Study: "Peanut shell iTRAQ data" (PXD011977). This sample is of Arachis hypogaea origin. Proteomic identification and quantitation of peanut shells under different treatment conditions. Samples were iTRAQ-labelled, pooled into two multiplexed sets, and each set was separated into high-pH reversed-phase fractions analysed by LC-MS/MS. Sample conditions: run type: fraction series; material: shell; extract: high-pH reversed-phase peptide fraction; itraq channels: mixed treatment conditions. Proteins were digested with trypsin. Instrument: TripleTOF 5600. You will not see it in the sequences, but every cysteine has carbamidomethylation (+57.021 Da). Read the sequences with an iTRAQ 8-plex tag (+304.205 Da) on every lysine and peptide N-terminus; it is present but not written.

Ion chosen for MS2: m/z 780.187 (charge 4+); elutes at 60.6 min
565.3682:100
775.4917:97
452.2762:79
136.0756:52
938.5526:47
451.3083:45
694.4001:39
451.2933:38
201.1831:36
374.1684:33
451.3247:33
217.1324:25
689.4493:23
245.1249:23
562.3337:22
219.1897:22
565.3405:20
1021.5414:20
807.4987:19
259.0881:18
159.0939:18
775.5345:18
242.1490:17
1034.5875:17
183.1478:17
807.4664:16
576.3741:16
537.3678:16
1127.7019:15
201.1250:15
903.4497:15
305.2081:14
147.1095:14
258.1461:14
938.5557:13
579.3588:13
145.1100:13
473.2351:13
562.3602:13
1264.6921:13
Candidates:
- FLPIYLSSGILQSDPFEVLDQK [fairly confident]
PTMs: only the fixed ones
Molecular formula: C132[13C]14H229N31[15N]2O41
Calculated mass: 3116.7259 Da
Share of listed intensity explained: 53%
Bonds covered: 7 of 21
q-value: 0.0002
Measured neutral mass: 3116.719 Da
Assigned peaks: 451.3247 is y1; 694.4001 is y3; 807.4987 is y4; 452.2762 is b1; 565.3682 is b2; 775.4917 is b4; 938.5557 is b5; 562.3602 is y2-17; 537.3678 is a2; 217.1324 is int PF-28; 242.1490 is int LQ; 245.1249 is int PF; 374.1684 is int PFE; 473.2351 is int PFEV; 136.0756 is imm(Y)